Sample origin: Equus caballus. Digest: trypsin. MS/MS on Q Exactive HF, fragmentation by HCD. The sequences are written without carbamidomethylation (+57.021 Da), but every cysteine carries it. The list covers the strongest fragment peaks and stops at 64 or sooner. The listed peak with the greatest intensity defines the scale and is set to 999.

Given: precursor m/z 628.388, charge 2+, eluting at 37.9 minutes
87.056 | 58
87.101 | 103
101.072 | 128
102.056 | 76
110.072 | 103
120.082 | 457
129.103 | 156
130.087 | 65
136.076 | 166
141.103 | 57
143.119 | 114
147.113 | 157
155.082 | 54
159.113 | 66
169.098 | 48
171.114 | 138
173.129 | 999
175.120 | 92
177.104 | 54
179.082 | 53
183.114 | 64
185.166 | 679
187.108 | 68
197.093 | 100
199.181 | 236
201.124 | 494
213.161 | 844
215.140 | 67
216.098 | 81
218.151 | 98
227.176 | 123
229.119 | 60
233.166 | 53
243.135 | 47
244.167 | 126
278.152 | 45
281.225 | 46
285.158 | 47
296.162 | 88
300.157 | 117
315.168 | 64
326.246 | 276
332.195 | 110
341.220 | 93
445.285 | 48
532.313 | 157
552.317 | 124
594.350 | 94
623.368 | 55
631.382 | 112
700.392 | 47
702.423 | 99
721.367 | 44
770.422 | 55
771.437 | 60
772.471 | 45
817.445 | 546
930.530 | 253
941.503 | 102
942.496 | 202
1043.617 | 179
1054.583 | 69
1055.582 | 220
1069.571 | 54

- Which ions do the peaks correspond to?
  147.113 -> y1; 218.151 -> y2; 332.195 -> y3; 532.313 -> y5; 631.382 -> y6; 702.423 -> y7; 817.445 -> y8; 930.530 -> y9; 1043.617 -> y10; 213.161 -> b2; 326.246 -> b3; 129.103 -> y1-H2O; 130.087 -> y1-NH3; 201.124 -> y2-NH3; 315.168 -> y3-NH3; 185.166 -> a2; 143.119 -> internal AV-CO; 159.113 -> internal VS-CO; 169.098 -> internal VS-H2O; 171.114 -> internal AV; 187.108 -> internal VS; 199.181 -> internal LL-CO; 227.176 -> internal LL; 229.119 -> internal LN[Deamidated]; 300.157 -> internal LN[Deamidated]A; 87.056 -> imm(N)

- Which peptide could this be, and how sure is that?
  * LVLLN[Deamidated]AVSLNAK (0.99)

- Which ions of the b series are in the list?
  b2 and b3.